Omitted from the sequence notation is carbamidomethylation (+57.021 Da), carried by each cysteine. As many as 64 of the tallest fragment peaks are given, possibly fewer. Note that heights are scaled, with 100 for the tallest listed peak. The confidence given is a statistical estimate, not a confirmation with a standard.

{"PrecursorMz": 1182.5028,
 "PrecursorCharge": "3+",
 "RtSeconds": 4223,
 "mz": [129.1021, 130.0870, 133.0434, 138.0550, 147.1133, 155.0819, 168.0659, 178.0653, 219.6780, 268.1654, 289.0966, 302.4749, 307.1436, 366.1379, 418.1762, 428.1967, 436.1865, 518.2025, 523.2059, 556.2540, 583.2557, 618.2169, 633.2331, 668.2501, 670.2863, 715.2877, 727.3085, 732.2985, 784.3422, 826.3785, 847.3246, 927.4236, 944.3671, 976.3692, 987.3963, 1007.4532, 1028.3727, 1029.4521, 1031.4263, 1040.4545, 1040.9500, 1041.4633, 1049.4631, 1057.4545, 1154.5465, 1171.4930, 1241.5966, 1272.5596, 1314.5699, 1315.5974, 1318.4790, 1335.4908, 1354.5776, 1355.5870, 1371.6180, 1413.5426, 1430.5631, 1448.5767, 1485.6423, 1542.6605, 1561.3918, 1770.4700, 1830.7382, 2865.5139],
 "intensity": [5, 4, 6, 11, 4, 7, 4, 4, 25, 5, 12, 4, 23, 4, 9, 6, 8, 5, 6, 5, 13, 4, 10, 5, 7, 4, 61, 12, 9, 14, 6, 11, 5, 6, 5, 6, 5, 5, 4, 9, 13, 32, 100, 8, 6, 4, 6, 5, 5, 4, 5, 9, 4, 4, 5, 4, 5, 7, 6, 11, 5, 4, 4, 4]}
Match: TGACQDVDECQAIPGLCQGGNCINTVGSFECK
Chance of being right: 0.98
Close rivals: none found
Calculated mass: 3544.4786 Da; Intensity explained: 73%; Cleavages seen: 21 of 31; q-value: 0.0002; Protein match: Fibrillin-1 (FBN1, P35555); Position in protein: 241-272; Organism: Homo sapiens; Residues whose order the peaks leave open: T1-Q5, C10-A12, P14-L16, C17-Q18, G20-N21
Marked peaks: 129.1021 is y1-H2O, 130.0870 is y1-NH3, 133.0434 is immonium C(cam), 147.1133 is y1, 155.0819 is internal PG, 268.1654 is internal IPG, 289.0966 is internal CQ, 307.1436 is y2, 418.1762 is y3-H2O, 428.1967 is internal PGLC, 436.1865 is y3, 518.2025 is b5, 556.2540 is internal PGLCQ, 583.2557 is y4, 633.2331 is b6, 670.2863 is y5, 727.3085 is y6, 732.2985 is b7, 826.3785 is y7, 847.3246 is b8, 927.4236 is y8, 976.3692 is b9, 1040.4545 is y19-H2O++, 1040.9500 is y19-NH3++, 1041.4633 is y9, 1049.4631 is y19++, 1154.5465 is y10, 1314.5699 is y11, 1318.4790 is b12-NH3, 1335.4908 is b12, 1430.5631 is b13-H2O, 1448.5767 is b13, 1485.6423 is y13, 1542.6605 is y14, 1830.7382 is y16

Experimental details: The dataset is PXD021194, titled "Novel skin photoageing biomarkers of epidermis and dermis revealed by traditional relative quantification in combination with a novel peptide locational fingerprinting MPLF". The analysed material came from Homo sapiens. The protein sample was treated with trypsin for digestion. Tandem mass spectra were obtained on Q Exactive.